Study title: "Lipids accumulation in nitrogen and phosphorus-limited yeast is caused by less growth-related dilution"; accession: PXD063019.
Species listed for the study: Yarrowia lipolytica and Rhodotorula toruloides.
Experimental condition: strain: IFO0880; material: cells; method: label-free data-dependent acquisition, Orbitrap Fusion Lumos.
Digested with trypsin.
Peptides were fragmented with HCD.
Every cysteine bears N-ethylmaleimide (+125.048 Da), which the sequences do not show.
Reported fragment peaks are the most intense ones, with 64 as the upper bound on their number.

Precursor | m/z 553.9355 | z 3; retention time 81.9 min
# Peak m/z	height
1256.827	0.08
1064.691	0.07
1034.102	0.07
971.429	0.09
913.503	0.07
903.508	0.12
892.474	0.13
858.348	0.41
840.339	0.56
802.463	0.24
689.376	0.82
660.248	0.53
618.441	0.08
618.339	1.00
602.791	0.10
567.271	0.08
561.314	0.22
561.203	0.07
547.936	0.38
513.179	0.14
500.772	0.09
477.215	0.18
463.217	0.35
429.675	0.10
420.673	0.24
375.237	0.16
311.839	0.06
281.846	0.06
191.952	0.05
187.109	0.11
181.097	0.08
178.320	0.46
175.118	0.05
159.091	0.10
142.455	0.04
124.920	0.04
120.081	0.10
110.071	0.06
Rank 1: HMEDFPTLAGWLSR
P(correct): 99%
Mods: none
Molecular formula: C75H110N20O21S
Precursor mass error: -1.7 ppm
Explained intensity: 72%
Precursor neutral mass: 1658.785 Da
Annotation:
| m/z | ion |
|---|---|
| 175.12 | y1 |
| 375.24 | y3 |
| 561.31 | y4 |
| 618.34 | y5 |
| 689.38 | y6 |
| 802.46 | y7 |
| 903.51 | y8 |
| 513.18 | b4 |
| 660.25 | b5 |
| 858.35 | b7 |
| 429.68 | b7(2+) |
| 971.43 | b8 |
| 840.34 | b7-H2O |
| 420.67 | b7-H2O(2+) |
| 477.22 | b8-H2O(2+) |
| 547.94 | precursor-H2O(3+) |
| 110.07 | imm. H |
| 120.08 | imm. F |
| 159.09 | imm. W |